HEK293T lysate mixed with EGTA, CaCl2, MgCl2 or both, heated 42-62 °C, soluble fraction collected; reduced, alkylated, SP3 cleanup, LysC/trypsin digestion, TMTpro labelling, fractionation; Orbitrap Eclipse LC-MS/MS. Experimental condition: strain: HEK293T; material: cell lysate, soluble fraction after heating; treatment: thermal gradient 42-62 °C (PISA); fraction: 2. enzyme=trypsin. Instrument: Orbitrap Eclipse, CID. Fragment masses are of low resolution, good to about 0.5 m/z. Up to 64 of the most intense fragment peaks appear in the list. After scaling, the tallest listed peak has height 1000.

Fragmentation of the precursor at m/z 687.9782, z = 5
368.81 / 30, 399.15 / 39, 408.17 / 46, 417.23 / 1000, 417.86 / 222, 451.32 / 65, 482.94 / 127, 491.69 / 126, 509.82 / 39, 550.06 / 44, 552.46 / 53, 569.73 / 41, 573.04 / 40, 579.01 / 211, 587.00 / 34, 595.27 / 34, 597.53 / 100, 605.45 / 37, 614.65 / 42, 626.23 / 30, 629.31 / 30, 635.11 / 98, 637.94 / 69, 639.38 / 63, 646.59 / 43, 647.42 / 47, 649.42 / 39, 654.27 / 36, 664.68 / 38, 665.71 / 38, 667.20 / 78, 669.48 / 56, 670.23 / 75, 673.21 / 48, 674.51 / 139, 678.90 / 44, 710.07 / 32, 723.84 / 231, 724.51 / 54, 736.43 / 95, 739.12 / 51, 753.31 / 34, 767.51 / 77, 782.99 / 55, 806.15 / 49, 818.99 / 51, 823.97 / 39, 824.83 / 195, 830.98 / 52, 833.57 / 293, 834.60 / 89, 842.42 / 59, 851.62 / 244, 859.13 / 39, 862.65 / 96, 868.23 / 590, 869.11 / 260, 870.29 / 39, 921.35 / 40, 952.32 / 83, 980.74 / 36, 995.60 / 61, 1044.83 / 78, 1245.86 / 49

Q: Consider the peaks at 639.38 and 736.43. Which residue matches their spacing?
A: Gap of 97.05 observed, consistent with residue mass 97.05 for proline (P).

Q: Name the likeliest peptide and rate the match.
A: [+304.2071]-K[+304.2071]TGSPGGPGVSGGSPAGGAGGGSSGLPPSTK[+304.2071] 99%

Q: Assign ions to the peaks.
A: 451.32: y(1)+, 552.46: y(2)+, 639.38: y(3)+, 736.43: y(4)+, 833.57: y(5)+, 417.23: y(5)++, 851.62: y(17)++, 995.60: y(21)++, 491.69: b(4)++, 597.53: b(7)++, 674.51: b(9)++, 723.84: b(10)++, 824.83: b(13)++, 868.23: b(14)++, 980.74: b(17)++, 1245.86: b(25)++, 952.32: y(20)++ or b(16)++, 834.60: y(5)+ iso1

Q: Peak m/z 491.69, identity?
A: That's b(4)++ at m/z 491.69, in other words the first 4 residues (KTGS), charge 2+.